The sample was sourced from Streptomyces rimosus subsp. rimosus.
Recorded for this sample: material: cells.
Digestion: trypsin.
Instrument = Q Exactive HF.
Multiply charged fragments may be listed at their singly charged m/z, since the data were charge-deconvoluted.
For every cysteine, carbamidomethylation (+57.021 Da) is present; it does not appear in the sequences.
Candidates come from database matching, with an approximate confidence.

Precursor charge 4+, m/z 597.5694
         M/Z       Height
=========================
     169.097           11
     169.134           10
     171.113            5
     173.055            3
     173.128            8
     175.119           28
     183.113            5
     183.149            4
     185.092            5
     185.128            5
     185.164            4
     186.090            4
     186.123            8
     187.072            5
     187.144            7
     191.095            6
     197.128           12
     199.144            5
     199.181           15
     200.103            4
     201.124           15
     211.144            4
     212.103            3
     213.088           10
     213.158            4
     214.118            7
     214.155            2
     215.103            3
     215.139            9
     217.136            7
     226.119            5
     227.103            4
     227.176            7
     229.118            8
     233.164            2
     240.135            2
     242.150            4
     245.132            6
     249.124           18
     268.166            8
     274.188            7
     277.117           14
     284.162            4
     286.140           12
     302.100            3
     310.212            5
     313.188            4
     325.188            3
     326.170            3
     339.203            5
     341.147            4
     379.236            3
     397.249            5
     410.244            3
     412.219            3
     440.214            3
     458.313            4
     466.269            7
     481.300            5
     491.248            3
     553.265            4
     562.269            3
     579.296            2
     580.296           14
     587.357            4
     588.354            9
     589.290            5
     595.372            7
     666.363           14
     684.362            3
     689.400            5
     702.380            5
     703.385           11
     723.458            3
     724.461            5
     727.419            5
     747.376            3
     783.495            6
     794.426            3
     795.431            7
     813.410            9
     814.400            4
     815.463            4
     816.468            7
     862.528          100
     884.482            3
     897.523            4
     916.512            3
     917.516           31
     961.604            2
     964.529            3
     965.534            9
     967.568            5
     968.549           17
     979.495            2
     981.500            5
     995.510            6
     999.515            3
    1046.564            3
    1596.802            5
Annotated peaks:
169.134	a2+
175.119	y1+
197.128	b2+
268.166	int VPA
302.100	int DGE
313.188	int NVV
326.170	b3+
339.203	y6-NH3++
410.244	int NVVP
458.313	y4+
481.300	y9++
553.265	b6-H2O+
595.372	y5+
684.362	b7+
813.410	b8+
862.528	y8+
961.604	y9+
Putative IDs:
* VPESASIEVDGENVVPAVHAVLR | 0.90
Chemical formula: C104H171N29O35
Mass error: -0.3 ppm
Bond coverage: 9 of 22
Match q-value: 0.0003
From protein: Glucose-6-phosphate isomerase (pgi, A0ABY3Z9F7)
Location: 104-126
Order not shown by the fragments: V1-P2, S4-I7, V9-V14, P16-V18, A20-L22